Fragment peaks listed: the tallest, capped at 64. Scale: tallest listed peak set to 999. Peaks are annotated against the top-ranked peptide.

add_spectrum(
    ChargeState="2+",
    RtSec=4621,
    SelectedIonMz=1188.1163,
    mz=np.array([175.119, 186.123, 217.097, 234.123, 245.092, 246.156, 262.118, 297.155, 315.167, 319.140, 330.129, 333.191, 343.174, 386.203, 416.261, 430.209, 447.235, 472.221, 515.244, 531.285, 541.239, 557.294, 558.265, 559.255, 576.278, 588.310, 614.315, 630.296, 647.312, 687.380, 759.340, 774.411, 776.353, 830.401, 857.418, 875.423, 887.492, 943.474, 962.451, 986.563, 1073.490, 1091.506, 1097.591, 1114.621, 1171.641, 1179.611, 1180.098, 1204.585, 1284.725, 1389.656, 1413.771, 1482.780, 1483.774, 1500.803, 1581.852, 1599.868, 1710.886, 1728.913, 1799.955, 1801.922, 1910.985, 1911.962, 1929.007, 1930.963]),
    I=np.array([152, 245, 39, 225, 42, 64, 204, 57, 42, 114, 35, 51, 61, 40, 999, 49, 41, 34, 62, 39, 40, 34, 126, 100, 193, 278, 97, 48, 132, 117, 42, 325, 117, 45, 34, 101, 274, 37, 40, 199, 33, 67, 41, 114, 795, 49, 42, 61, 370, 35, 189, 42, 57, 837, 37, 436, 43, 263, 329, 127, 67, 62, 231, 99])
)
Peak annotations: 175.119: y1 +R; 246.156: y2 +A; 416.261: y4 +GI; 531.285: y5 +D; 588.310: y6 +G; 687.380: y7 +V; 774.411: y8 +S; 887.492: y9 +L; 986.563: y10 +V; 1114.621: y11 +Q; 1171.641: y12 +G; 1284.725: y13 +I; 1413.771: y14 +E; 1500.803: y15 +S; 1599.868: y16 +V; 1728.913: y17 +E; 1799.955: y18 +A; 1929.007: y19 +E; 262.118: b2 +NF; 319.140: b3 +G; 447.235: b4 +K; 576.278: b5 +E; 647.312: b6 +A; 776.353: b7 +E; 875.423: b8 +V; 962.451: b9 +S; 1091.506: b10 +E; 1204.585: b11 +I; 1389.656: b13 +GQ; 1097.591: y11-NH3; 1482.780: y15-H2O; 1483.774: y15-NH3; 1581.852: y16-H2O; 1710.886: y17-H2O; 1910.985: y19-H2O; 1911.962: y19-NH3; 245.092: b2-NH3; 430.209: b4-NH3; 558.265: b5-H2O; 559.255: b5-NH3; 857.418: b8-H2O; 1073.490: b10-H2O; 234.123: a2; 1179.611: p-NH3++; 186.123: int. GK; 297.155: int. GKE-H2O; 315.167: int. GKE; 330.129: int. EAE; 333.191: int. FGK; 386.203: int. GKEA
Peptide: NFGKEAEVSEIGQVLSVGDGIAR
Confidence: very high
Modifications: none | Elemental formula: C102H167N29O36 | Monoisotopic mass: 2374.2129 Da | Explained intensity: 91% | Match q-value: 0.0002 | Precursor neutral mass: 2374.218 Da

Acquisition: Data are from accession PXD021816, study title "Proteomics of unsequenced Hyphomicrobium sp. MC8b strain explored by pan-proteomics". The sample was taken from Hyphomicrobium sp. MC8b. Experimental condition: strain: MC8b; material: cells; medium: mineral minimal medium; time: exponential phase; genome: PRJEB40967. The enzyme used for digestion was trypsin. Mass spectrometer used: Q Exactive HF.